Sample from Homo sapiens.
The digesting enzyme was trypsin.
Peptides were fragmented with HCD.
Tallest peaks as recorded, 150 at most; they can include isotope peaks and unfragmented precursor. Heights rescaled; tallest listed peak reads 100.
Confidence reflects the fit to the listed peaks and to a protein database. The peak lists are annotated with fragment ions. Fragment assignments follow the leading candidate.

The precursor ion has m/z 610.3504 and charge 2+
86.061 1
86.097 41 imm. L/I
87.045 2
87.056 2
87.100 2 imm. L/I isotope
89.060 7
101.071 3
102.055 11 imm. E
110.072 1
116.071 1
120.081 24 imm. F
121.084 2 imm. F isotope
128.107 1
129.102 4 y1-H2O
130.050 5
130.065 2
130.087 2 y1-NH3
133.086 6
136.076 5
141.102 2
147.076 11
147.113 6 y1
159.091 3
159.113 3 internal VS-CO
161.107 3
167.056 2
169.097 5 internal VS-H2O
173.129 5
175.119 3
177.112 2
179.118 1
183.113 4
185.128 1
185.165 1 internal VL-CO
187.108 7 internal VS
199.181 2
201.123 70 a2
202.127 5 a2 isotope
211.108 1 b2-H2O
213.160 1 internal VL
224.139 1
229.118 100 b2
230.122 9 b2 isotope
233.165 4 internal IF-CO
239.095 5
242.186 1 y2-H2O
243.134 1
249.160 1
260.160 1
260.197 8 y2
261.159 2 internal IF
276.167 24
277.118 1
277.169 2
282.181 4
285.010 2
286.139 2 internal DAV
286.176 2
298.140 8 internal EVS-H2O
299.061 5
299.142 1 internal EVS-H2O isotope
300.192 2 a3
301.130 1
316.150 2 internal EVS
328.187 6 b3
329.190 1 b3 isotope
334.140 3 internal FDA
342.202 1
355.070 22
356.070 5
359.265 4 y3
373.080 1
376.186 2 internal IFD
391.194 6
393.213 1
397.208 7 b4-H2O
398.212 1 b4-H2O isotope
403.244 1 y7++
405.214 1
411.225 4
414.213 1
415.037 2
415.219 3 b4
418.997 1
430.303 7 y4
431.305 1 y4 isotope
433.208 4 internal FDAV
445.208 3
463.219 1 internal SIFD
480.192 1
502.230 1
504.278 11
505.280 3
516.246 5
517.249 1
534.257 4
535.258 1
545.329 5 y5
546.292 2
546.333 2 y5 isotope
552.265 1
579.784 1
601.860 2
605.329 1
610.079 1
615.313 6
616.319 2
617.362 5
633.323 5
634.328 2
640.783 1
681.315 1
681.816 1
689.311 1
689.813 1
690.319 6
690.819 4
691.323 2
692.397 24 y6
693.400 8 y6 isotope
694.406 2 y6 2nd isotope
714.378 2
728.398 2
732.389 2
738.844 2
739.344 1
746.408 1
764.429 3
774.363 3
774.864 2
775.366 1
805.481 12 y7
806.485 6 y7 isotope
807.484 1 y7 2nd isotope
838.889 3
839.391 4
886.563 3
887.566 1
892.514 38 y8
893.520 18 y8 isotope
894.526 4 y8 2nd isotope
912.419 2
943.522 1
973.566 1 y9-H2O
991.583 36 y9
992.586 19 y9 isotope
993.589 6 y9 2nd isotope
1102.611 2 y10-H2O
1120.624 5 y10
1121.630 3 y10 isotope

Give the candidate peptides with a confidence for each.
VEVSIFDAVLK [high, 99%]

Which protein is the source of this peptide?
Intermembrane lipid transfer protein VPS13B (VPS13B, Q7Z7G8), residues 1975 to 1985.